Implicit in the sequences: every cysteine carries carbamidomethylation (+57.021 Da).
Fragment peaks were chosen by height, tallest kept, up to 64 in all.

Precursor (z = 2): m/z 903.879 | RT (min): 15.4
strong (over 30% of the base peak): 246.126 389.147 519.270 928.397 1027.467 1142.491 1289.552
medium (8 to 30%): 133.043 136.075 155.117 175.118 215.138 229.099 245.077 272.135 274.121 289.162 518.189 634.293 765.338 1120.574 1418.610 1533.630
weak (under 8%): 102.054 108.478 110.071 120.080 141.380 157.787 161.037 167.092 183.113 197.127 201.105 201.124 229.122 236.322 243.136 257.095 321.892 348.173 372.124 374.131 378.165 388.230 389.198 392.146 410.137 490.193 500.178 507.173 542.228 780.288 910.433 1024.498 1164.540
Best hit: CLDEFDVYMDMVNR
Chance of being right: 99%
Alternative assignments: none
Molecular formula: C76H115N19O26S3 | Monoisotopic mass: 1805.7423 Da | Intensity explained: 84% | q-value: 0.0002 | Stretches of unproven order: C1-L2
Annotated peaks: imm E 102.054, imm F 120.080, a1 133.043, imm Y 136.075, y1 175.118, internal-DE 245.077, a2 246.126, y2-NH3 272.135, b2 274.121, y2 289.162, internal-DEF-H2O 374.131, internal-DVY 378.165, y3 388.230, b3 389.147, internal-DEF 392.146, internal-YMD 410.137, a4 490.193, b4-H2O 500.178, internal-DEFD 507.173, b4 518.189, y4 519.270, y5 634.293, y6 765.338, b6 780.288, y7 928.397, y8 1027.467, y9 1142.491, y10 1289.552, y11 1418.610, y12 1533.630

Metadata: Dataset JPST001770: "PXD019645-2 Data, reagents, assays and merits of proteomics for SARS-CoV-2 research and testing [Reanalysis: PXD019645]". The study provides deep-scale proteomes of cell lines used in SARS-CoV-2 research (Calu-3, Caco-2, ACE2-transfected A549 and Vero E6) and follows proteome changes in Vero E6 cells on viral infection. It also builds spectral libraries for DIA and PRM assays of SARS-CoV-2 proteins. The peptides come from proteins digested with trypsin. Instrument for these spectra: Orbitrap Fusion Lumos.